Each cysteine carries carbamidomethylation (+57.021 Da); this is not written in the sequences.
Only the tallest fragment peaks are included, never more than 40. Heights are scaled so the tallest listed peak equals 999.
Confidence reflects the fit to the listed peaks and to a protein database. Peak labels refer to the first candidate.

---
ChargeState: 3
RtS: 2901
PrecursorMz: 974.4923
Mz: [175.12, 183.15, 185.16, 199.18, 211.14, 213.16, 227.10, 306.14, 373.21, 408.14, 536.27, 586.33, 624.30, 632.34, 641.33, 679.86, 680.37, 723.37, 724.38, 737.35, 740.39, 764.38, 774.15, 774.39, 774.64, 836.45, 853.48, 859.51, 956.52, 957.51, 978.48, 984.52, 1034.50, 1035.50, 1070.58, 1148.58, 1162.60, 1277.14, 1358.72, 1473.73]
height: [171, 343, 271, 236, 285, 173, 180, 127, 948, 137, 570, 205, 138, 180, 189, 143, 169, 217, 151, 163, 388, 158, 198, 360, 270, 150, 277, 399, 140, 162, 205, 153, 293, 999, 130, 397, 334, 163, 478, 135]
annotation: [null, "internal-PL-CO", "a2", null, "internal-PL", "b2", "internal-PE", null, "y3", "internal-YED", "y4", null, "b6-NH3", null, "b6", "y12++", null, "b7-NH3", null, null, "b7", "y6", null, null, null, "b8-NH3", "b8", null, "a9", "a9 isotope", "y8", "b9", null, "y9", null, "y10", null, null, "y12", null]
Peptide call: VIENANVIMATYEDPLLGDVQ(deam)VYPEK
Reliability: 95%
Modifications: deamidation on Q21
Elemental formula: C131H205N29O44S
Calculated mass: 2920.4416 Da
Error: +4.6 ppm
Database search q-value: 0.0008
Precursor neutral mass: 2920.455 Da

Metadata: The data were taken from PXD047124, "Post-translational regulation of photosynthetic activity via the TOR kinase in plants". Sampled organism(s): Nicotiana benthamiana. The sample: material: leaf; treatment: vehicle (DMSO). Protein digestion was performed with trypsin. MS instrument: Q Exactive | fragmentation: HCD.